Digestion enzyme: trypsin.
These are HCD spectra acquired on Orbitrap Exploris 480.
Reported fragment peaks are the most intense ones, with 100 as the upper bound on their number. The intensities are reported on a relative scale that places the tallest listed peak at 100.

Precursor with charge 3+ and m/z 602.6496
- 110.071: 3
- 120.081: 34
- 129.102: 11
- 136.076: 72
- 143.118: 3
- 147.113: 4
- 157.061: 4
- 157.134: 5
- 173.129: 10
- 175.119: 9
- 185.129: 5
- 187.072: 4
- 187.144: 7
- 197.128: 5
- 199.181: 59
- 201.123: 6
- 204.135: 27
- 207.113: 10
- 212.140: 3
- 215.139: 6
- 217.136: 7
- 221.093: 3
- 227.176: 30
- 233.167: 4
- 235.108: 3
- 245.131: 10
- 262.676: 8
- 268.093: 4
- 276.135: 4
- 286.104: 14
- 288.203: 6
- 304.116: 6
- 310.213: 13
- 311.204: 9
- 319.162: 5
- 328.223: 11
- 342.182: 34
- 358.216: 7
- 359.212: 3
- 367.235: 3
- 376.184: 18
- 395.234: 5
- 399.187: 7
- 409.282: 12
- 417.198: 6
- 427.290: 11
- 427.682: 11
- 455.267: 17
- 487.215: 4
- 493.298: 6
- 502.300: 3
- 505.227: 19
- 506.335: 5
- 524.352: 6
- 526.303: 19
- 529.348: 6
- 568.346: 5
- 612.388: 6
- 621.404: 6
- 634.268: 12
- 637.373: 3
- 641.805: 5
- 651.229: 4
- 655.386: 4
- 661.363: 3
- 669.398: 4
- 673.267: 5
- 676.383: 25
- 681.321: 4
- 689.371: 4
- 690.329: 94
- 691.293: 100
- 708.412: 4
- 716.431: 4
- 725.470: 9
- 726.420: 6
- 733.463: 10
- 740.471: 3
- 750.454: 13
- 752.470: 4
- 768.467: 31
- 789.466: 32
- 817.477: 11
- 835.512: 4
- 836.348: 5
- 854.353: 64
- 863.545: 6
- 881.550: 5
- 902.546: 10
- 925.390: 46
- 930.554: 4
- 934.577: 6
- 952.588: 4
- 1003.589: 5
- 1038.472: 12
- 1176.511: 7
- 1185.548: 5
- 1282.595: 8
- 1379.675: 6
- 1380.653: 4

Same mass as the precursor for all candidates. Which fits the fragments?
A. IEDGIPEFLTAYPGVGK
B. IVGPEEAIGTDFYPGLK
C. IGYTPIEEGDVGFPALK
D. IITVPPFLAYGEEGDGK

D, namely IITVPPFLAYGEEGDGK. b and y ions matched in the spectrum: 2 for A, 2 for B, 1 for C and 22 for D.

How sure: 0.99
Peak labels: 147.113 y1; 204.135 y2; 319.162 y3; 376.184 y4; 505.227 y5; 634.268 y6; 691.293 y7; 854.353 y8; 427.682 y8^2+; 925.390 y9; 1038.472 y10; 1185.548 y11; 1282.595 y12; 641.805 y12^2+; 690.329 y13^2+; 227.176 b2; 328.223 b3; 427.290 b4; 621.404 b6; 768.467 b7; 881.550 b8; 952.588 b9; 129.102 y1-H2O; 487.215 y5-H2O; 836.348 y8-H2O; 681.321 y13-H2O^2+; 310.213 b3-H2O; 409.282 b4-H2O; 506.335 b5-H2O; 750.454 b7-H2O; 863.545 b8-H2O; 934.577 b9-H2O; 199.181 a2; 740.471 a7; 157.134 int LA-CO; 173.129 int TV-CO; 185.129 int LA; 187.072 int GE; 187.144 int IT-CO; 197.128 int VP; 201.123 int TV; 207.113 int AY-CO; 215.139 int IT; 221.093 int YG; 235.108 int AY; 245.131 int PF; 342.182 int PPF; 358.216 int PFL; 455.267 int PPFL; 526.303 int PPFLA; 689.371 int PPFLAY; 120.081 immonium F; 136.076 immonium Y